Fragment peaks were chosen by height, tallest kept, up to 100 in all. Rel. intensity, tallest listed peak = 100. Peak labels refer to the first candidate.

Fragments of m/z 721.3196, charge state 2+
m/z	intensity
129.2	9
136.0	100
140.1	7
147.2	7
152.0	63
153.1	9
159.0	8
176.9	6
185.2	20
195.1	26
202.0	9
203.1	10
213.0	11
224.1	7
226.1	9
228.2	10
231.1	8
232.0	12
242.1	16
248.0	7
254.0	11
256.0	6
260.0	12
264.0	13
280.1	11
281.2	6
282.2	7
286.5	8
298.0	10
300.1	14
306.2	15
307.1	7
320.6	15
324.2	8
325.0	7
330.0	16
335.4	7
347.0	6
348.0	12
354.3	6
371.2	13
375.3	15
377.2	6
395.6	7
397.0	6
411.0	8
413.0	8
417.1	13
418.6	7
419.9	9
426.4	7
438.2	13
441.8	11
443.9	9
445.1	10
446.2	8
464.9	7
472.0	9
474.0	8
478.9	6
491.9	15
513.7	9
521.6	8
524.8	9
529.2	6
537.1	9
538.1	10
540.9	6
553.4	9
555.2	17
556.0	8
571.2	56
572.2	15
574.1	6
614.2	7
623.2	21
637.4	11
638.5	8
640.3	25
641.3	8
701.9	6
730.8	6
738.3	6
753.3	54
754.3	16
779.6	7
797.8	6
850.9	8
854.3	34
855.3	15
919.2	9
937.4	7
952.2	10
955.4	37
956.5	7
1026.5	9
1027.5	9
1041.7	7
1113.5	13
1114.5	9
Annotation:
ion	m/z
a2+	203.1
b2-H2O+	213.0
b2+	231.1
b3-H2O+	300.1
b4-H2O+	371.2
y8-H3PO4++	377.2
y4+	417.1
y8++	426.4
y6-H2O+	553.4
y6+	571.2
y6+ 13C	572.2
y7-H3PO4+	640.3
y7-H3PO4+ 13C	641.3
y7+	738.3
y8-H3PO4+	753.3
y8-H3PO4+ 13C	754.3
y9-H3PO4+	854.3
y9-H3PO4+ 13C	855.3
y10-H3PO4+	955.4
y10-H3PO4+ 13C	956.5
y11-H3PO4+	1026.5
y12-H3PO4+	1113.5
y12-H3PO4+ 13C	1114.5
Peptide call: ETSATTLS(+79.97)PGAGNR (confidence 0.99)
Calculated mass: 1440.6246 Da
Explained intensity: 31%
Backbone bonds with an ion: 5 of 13
Source protein: Testis-expressed protein 264 homolog (Tex264, E9Q137)
Position in protein: 236-249

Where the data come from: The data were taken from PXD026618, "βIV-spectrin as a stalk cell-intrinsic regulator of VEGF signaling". The sample derives from Mus musculus. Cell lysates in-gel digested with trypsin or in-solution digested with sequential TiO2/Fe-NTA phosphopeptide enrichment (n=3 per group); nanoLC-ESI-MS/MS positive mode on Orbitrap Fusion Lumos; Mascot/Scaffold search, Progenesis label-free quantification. Experimental condition: material: endothelial cells; extract: phosphopeptide enrichment, TiO2. Spectrometer: Orbitrap Fusion Lumos. MS2 resolution: low (0.5 m/z tolerance).